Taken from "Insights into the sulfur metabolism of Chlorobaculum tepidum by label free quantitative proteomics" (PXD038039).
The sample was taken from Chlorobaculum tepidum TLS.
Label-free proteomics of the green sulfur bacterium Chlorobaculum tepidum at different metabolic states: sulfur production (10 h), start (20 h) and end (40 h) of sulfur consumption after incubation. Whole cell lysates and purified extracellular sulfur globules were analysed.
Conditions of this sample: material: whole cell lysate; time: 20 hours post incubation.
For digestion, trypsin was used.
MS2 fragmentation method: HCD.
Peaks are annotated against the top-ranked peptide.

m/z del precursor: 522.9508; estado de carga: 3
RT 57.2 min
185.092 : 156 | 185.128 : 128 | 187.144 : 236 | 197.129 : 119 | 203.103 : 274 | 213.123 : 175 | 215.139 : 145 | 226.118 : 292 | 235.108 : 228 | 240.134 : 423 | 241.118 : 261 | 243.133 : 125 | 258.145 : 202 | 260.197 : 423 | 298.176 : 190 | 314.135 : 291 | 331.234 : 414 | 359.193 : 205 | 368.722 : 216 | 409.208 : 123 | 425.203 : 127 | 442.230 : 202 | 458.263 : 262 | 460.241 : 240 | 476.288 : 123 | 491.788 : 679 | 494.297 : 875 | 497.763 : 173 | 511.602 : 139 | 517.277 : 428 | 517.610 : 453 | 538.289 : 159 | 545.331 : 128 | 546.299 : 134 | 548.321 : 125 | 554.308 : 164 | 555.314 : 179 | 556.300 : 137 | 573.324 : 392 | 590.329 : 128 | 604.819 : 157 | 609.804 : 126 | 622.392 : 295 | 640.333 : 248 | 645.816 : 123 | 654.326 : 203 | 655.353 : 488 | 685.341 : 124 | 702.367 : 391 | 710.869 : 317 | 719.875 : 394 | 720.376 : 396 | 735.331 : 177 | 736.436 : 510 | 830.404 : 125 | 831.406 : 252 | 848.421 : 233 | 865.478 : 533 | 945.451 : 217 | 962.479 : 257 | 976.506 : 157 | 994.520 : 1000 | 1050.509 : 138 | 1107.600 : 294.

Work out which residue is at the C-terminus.
Lysine, written K.

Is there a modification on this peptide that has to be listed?
No, none to report.

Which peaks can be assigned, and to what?
y8 994.520, y4 494.297, y7 865.478, y6 736.436, y11^2 655.353, precursor-NH3^3 isotope 517.610, precursor-NH3^3 517.277, b2-H2O 240.134, y2 260.197, y3 331.234, y12^2 isotope 720.376, y12^2 719.875, b5 573.324, b6 702.367, b12^2 710.869, y5 622.392, y9 1107.600, int. TT 203.103, b2-NH3 241.118, b7 831.406, b4 460.241, int. TI-CO 187.144, int. YA 235.108, b8 945.451, y6^2 368.722, b3 359.193, b11^2 654.326, b2 258.145, b4-H2O 442.230, b5-H2O 555.314, y8^2 497.763, y9^2 554.308, y8-H2O 976.506, int. TT-H2O 185.092, int. TI 215.139, b5-NH3 556.300, int. AI 185.128, a5 545.331, b10-H2O^2 609.804, int. IE 243.133, b6-NH3 685.341, y4-H2O 476.288, b11-NH3^2 645.816, int. TI-H2O 197.129

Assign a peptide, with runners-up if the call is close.
KETTIEENKYAIK
Chance of being right: 99%
Alternative assignments: none